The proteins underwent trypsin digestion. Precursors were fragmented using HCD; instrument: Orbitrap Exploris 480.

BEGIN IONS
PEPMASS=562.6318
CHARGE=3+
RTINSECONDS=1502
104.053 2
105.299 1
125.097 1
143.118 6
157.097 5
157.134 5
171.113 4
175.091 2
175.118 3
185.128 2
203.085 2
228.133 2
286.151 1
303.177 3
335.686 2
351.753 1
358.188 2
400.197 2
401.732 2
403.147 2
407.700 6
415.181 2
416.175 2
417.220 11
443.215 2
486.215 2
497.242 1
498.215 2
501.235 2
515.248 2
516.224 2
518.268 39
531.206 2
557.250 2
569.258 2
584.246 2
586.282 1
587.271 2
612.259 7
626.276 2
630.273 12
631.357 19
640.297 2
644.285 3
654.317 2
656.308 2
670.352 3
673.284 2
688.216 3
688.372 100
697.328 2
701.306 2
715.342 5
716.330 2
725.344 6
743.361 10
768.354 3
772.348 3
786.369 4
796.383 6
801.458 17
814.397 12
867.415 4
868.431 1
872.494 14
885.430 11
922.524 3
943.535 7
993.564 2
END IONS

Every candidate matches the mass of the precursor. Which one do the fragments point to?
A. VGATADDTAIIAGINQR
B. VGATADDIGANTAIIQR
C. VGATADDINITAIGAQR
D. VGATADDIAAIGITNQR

Option D.

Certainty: firm, 99%
Peak identities: {"175.118": "y1+", "303.177": "y2+", "417.220": "y3+", "518.268": "y4+", "631.357": "y5+", "688.372": "y6+", "801.458": "y7+", "872.494": "y8+", "943.535": "y9+", "157.097": "b2+", "228.133": "b3+", "515.248": "b6+", "630.273": "b7+", "743.361": "b8+", "814.397": "b9+", "885.430": "b10+", "286.151": "y2-NH3+", "400.197": "y3-NH3+", "501.235": "y4-NH3+", "335.686": "y6-H2O++", "497.242": "b6-H2O+", "612.259": "b7-H2O+", "725.344": "b8-H2O+", "796.383": "b9-H2O+", "867.415": "b10-H2O+", "143.118": "int. IG-CO", "157.134": "int. IA-CO", "171.113": "int. IG", "185.128": "int. IA", "403.147": "int. TADD", "415.181": "int. ADDI"}